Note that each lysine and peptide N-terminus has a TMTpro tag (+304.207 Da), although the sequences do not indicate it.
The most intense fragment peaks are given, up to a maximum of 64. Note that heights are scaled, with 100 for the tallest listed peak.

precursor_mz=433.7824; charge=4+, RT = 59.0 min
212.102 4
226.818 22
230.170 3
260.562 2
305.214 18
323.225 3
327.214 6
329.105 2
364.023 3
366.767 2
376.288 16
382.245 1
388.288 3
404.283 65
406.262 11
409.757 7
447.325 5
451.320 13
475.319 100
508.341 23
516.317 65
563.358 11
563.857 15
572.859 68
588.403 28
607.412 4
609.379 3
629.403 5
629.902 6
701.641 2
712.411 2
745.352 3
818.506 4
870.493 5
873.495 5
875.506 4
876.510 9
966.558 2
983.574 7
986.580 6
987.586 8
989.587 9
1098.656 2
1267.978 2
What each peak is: int(PN) (212.102); whole tag (305.214); int(IGR) (327.214); a1 (376.288); y8^3+ (382.245); b1 (404.283); y5^2+ (409.757); a2 (447.325); y1 (451.320); b2 (475.319); y2 (508.341); y7^2+ (516.317); b8^2+ (563.358); b8^2+ 13C (563.857); y8^2+ (572.859); b3 (588.403); y3 (607.412); y9^2+ (629.403); y9^2+ 13C (629.902); y5 (818.506)
Proposed sequence: VAIIGRPNVGK
Probability: 0.99
Modifications: only the fixed ones
Formula: C66[13C]14H140N18[15N]4O19
Monoisotopic mass: 1731.1016 Da
Cleavages seen: 8 of 10
From protein: GTPase Der (engA, Q6MLR3)
Residues: 13-23
Protein's organism: Bdellovibrio bacteriovorus
Observed mass: 1731.100 Da
Stretches of unproven order: G5-R6, P7-N8

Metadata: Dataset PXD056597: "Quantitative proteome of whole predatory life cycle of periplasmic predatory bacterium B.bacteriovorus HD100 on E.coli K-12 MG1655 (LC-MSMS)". Sample source (organism): Bdellovibrio bacteriovorus HD100. Sample conditions: strain: HD100 and K-12 MG1655; material: cell pellet; genotype: wild type; medium: Ca/HEPES buffer. Digestion enzyme: trypsin. The experiment used Orbitrap Fusion Lumos as its mass spectrometer.